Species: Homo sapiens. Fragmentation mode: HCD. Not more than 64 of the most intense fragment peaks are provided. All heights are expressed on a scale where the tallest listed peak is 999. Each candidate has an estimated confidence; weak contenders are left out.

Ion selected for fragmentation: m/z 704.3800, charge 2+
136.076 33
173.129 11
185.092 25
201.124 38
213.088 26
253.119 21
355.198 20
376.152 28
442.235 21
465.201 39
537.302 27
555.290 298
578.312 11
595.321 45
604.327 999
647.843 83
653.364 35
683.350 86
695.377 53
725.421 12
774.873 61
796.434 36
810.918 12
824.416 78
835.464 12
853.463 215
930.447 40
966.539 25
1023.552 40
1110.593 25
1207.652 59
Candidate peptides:
1. LSPSGLGLQPGPER (prob. 90%)
Modified residues: none | Molecular formula: C61H102N18O20 | Intensity explained: 76% | From protein: Rho GTPase-activating protein 44 (ARHGAP44, Q17R89) | Residues: 573-586 | Species: Homo sapiens | Residues whose order the peaks leave open: L6-G7, P10-R14
Matched peaks: 173.129 -> a2; 185.092 -> int SP; 201.124 -> b2; 355.198 -> int PSGL; 442.235 -> b5; 537.302 -> b6-H2O; 555.290 -> y5; 595.321 -> y12-H2O²⁺; 604.327 -> y12²⁺; 647.843 -> y13²⁺; 683.350 -> y6; 695.377 -> precursor-H2O²⁺; 725.421 -> b8; 796.434 -> y7; 835.464 -> b9-H2O; 966.539 -> y9; 1023.552 -> y10; 1110.593 -> y11; 1207.652 -> y12